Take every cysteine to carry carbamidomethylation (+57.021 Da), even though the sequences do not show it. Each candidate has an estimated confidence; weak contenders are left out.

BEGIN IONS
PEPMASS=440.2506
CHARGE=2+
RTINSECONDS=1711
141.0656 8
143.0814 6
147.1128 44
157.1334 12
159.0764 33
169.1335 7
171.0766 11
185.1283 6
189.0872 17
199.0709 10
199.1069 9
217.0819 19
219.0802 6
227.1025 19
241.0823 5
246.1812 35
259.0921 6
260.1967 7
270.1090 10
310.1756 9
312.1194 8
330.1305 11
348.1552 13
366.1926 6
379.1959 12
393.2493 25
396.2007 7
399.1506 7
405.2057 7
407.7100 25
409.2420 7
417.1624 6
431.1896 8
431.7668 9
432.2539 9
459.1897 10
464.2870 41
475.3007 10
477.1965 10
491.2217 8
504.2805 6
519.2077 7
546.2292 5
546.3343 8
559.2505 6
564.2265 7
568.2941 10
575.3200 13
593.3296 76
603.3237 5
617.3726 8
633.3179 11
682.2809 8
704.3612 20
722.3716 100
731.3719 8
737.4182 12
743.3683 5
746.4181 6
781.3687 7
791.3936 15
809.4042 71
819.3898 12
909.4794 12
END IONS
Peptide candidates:
- AATNIVYK (90%)
PTMs: none; Molecular formula: C40H66N10O12; Calculated monoisotopic mass: 878.4862 Da; Backbone bonds with an ion: 4 of 7
Fragment annotation:
147.1128 y1
310.1756 y2
409.2420 y3
737.4182 y6
143.0814 b2

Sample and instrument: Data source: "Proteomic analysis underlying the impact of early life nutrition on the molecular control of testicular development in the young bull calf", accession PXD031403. Species sampled: Bos taurus. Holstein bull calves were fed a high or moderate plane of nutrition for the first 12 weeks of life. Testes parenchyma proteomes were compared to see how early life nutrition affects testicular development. Recorded for this sample: material: testes parenchyma. Proteins were proteolysed with trypsin. Fragmentation by HCD; spectra measured on Q Exactive.